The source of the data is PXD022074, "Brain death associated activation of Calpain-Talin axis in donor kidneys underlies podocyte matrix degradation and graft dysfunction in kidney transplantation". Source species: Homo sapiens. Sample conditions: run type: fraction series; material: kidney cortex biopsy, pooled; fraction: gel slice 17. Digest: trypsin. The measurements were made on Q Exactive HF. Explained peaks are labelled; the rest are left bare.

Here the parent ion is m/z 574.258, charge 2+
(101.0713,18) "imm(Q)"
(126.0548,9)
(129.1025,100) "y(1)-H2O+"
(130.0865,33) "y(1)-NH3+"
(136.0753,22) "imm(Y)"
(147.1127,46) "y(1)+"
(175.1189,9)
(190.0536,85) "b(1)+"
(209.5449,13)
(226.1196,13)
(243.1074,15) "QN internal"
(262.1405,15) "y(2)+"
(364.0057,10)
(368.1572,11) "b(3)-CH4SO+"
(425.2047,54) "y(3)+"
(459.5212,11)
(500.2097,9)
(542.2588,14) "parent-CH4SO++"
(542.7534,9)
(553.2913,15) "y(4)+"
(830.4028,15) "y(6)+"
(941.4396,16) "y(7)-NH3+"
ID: [Acetyl]-M[Oxidation]QNYKYDK, high, 99%
Chemical formula: C50H74N12O17S | Theoretical neutral mass: 1146.5016 Da | Matched intensity: 85% | Protein: Phospholipid phosphatase 3 (PLPP3, O14495) | Organism: Homo sapiens